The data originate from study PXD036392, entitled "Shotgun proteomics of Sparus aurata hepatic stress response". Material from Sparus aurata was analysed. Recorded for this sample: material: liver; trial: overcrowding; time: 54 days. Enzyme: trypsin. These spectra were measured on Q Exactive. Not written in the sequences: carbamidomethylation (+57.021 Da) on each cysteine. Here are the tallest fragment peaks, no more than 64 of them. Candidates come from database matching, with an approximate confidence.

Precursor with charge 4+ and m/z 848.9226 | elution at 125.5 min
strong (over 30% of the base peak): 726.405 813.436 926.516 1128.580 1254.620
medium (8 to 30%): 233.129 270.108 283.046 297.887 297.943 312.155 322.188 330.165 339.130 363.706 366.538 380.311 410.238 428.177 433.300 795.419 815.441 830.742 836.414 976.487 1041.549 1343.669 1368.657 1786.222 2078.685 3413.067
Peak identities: 312.155 internal-SEL-H2O | 322.188 y(2) | 330.165 internal-SEL | 363.706 y(6)(2+) | 410.238 internal-PQAL | 428.177 b(5)-H2O | 726.405 y(6) | 795.419 y(7)-H2O | 813.436 y(7) | 836.414 y(23)(3+) | 926.516 y(8) | 1041.549 y(9) | 1128.580 y(10) | 1343.669 y(12)
Sequences that fit:
1) ASASELVIDPQALVHDSQTSSQSDLSPGHLFR [90%]
Modified residues: none
Calculated monoisotopic mass: 3391.6644 Da
Share of listed intensity explained: 56%
Backbone bonds with an ion: 8 of 31
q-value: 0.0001
From protein: Uridylate-specific endoribonuclease (ENDOU, A0A671TIF3)
Position in protein: 143-174
Organism: Sparus aurata
Order taken from the database: A1-D9, P10-S20, S21-Q22, P27-L30, F31-R32